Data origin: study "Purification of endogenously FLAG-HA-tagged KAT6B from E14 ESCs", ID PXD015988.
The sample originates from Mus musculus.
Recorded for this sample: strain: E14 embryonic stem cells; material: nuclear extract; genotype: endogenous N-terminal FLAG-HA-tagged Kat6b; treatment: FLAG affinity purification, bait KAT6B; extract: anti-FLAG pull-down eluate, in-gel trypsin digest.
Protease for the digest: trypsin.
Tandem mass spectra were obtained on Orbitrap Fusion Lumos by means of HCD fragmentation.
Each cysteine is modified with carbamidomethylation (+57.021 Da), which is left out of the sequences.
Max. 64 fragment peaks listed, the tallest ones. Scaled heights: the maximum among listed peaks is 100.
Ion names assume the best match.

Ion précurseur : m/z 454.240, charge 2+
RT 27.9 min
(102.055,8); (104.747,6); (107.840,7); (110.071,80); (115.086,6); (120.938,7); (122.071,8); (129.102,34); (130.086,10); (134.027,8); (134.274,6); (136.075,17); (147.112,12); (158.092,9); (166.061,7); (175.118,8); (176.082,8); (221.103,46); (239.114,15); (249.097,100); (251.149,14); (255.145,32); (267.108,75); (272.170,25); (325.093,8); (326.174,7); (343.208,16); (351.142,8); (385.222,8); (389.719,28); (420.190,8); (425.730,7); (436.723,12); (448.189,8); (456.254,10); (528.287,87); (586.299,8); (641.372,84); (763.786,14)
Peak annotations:
175.12 → y1 +R
272.17 → y2 +P
343.21 → y3 +A
528.29 → y5 +NA
641.37 → y6 +L
389.72 → y7++ +H
267.11 → b2 +EH
158.09 → y1-NH3
255.15 → y2-NH3
249.10 → b2-H2O
102.06 → a1
239.11 → a2
251.15 → int. HL
110.07 → imm. H
Potential peptides: {"EHLNAAPR": 0.99}
Modified residues: none
Source protein: Origin recognition complex subunit 3 (Orc3, Q9JK30)
Location: 596-603
Neutral mass: 906.465 Da
Order not fixed by the main ion series: N4-A5